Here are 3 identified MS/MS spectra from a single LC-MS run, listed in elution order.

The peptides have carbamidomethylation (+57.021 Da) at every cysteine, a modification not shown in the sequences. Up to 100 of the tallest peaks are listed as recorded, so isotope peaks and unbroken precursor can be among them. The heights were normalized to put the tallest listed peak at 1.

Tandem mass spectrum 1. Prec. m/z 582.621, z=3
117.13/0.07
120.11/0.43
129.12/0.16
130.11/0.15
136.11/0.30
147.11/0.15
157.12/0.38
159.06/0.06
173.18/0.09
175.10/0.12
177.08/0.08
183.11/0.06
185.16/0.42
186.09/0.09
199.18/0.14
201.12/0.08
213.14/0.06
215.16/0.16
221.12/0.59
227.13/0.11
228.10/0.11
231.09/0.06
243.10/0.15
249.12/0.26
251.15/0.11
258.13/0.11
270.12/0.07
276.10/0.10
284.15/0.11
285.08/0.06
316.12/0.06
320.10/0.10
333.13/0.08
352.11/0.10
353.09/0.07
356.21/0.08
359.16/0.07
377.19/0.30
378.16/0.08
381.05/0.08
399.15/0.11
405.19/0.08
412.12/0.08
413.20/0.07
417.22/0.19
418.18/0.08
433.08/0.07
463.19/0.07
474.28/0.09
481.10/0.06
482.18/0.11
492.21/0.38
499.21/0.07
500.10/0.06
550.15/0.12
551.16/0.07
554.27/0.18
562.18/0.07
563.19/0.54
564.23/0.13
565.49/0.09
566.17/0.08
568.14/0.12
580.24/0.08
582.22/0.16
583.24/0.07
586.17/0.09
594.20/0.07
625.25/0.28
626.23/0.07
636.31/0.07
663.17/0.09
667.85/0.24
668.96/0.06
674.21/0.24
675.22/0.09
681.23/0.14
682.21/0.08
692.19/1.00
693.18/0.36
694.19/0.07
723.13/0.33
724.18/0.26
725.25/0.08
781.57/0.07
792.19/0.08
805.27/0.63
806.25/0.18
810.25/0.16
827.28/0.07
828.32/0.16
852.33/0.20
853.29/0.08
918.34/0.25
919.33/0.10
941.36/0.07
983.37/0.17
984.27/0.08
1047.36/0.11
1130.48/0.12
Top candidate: TFYSSIELLEADTEK
Estimated confidence: confident, 99%
Alternative assignments: none close
Source protein: Nuclear nucleic acid-binding protein C1D (Rrp47, Q9VXL4)
Species: Drosophila melanogaster
Annotation:
147.11,y1
276.10,y2
377.19,y3
492.21,y4
563.19,y5
692.19,y6
805.27,y7
918.34,y8
1047.36,y9
667.85,y12++
249.12,b2
412.12,b3
499.21,b4
586.17,b5
828.32,b7
941.36,b8
129.12,y1-H2O
258.13,y2-H2O
359.16,y3-H2O
674.21,y6-H2O
231.09,b2-H2O
481.10,b4-H2O
568.14,b5-H2O
681.23,b6-H2O
221.12,a2
120.11,immonium F
136.11,immonium Y
378.16,y3 13C
564.23,y5 13C
675.22,y6-H2O 13C
682.21,b6-H2O 13C
693.18,y6 13C
806.25,y7 13C
919.33,y8 13C

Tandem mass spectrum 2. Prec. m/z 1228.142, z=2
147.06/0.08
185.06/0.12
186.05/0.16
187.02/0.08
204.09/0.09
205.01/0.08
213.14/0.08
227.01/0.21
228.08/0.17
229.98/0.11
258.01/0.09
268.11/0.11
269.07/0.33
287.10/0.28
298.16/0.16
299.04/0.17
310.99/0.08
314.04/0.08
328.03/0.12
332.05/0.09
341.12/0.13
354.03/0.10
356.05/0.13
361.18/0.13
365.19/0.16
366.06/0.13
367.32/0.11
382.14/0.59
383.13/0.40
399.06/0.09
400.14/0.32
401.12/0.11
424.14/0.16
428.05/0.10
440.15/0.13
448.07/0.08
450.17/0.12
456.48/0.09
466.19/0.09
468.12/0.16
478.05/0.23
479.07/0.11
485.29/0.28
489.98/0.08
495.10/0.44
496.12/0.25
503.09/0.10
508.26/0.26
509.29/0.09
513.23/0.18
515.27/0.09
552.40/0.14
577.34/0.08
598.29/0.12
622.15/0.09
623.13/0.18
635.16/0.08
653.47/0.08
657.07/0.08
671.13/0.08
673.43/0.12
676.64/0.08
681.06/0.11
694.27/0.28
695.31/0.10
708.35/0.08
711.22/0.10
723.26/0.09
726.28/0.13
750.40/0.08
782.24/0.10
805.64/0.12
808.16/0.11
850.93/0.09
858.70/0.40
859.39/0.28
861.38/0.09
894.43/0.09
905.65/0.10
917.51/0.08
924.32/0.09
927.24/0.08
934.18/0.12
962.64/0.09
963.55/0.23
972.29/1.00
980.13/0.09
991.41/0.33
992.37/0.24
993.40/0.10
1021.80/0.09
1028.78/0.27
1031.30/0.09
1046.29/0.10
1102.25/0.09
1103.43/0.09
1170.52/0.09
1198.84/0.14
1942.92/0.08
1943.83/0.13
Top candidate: LNATLPEPDLTGNQPSIADFTIK
Estimated confidence: confident, 99%
Alternative assignments: none close
Source protein: Fanconi anemia group D2 protein homolog (Fancd2, Q8MYL1)
Species: Drosophila melanogaster
Annotation:
147.06,y1
361.18,y3
508.26,y4
623.13,y5
694.27,y6
894.43,y8
991.41,y9
858.70,y16++
1942.92,y18
972.29,y18++
228.08,b2
299.04,b3
400.14,b4
513.23,b5
382.14,b4-H2O
495.10,b5-H2O
485.29,a5
711.22,a7
401.12,b4 13C
509.29,y4 13C
695.31,y6 13C
992.37,y9 13C

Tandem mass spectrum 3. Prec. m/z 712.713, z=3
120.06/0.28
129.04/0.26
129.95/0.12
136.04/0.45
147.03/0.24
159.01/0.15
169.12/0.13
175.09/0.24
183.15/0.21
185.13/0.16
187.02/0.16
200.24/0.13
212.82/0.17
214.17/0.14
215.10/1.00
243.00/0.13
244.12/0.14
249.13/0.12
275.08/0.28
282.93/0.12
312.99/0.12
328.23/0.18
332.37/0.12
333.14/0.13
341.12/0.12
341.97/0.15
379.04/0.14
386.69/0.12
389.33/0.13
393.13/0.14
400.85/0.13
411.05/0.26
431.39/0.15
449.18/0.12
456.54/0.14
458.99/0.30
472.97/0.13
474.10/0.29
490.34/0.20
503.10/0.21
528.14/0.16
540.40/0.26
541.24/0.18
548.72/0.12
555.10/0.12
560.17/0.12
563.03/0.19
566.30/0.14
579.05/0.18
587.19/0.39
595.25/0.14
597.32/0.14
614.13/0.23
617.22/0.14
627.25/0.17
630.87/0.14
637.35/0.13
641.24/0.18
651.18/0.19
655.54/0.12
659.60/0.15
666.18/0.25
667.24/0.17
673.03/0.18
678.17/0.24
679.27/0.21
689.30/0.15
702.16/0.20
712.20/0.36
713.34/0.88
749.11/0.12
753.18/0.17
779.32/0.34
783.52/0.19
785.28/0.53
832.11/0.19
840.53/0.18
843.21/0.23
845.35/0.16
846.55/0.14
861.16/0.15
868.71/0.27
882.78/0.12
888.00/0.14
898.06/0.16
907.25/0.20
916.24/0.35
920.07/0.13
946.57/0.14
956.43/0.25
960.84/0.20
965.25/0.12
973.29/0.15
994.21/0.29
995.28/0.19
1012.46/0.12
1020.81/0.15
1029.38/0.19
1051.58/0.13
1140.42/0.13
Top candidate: LCAEILSEILSQLYDLQK
Estimated confidence: confident, 98%
Alternative assignments: none close
Source protein: Sponge, isoform E (spg, Q9VAS8)
Species: Drosophila melanogaster
Annotation:
147.03,y1
275.08,y2
503.10,y4
666.18,y5
779.32,y6
832.11,y14++
474.10,b4
587.19,b5
916.24,b8
1029.38,b9
129.04,y1-H2O
136.04,immonium Y

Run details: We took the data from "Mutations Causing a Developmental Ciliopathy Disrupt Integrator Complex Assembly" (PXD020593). Species listed for the study: Drosophila melanogaster and Homo sapiens. The study identifies INTS13 germline variants in families with an oral-facial-digital ciliopathy and tests how they affect Integrator complex assembly. These runs are affinity pull-downs from nuclear extracts of S2 cells expressing tagged wild-type INTS13, the two patient-derived INTS13 variants, or INTS15, compared with control pull-downs, to identify co-purifying Integrator subunits. Nuclear extracts, anti-FLAG agarose immunoprecipitation, S-Trap digestion with trypsin; nanoLC-MS/MS on C18 PepMap column, Orbitrap Fusion, positive mode top-speed DDA with ion-trap CID MS/MS, label free. Sample details: strain: S2. Protease for the digest: trypsin. Instrument used: Orbitrap Fusion. Fragments were measured at unit resolution, so match them within 0.5 m/z.